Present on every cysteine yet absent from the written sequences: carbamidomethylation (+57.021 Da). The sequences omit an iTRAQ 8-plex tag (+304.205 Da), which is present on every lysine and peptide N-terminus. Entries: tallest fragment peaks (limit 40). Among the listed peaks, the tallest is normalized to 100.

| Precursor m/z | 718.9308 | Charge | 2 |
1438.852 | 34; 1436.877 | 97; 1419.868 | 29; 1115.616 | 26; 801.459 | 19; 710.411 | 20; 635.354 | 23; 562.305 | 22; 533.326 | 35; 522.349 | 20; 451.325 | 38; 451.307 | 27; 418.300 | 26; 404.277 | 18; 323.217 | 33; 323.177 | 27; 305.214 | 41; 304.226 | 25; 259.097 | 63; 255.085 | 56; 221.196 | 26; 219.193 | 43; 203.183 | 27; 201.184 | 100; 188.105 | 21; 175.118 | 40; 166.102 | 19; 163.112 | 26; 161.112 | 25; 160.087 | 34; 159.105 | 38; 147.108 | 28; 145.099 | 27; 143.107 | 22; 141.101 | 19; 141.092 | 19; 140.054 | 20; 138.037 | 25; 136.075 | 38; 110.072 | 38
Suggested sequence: IDRLPYSIR
Confidence: 0.90
PTMs: only the fixed ones
Molecular formula: C58[13C]7H109N18[15N]O17
Calculated mass: 1435.8454 Da
Share of listed intensity explained: 17%
Backbone bonds with an ion: 4 of 8
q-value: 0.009
Measured neutral mass: 1435.847 Da
Marked peaks: 136.08 = imm(Y), 175.12 = y1, 305.21 = whole tag, 418.30 = b1, 533.33 = b2, 635.35 = y5, 710.41 = precursor-NH3^2+

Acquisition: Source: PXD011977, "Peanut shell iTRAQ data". Sample from Arachis hypogaea. Conditions of this sample: run type: fraction series; material: shell; extract: high-pH reversed-phase peptide fraction; itraq channels: mixed treatment conditions. The enzyme used for digestion was trypsin. Spectra were acquired on TripleTOF 5600.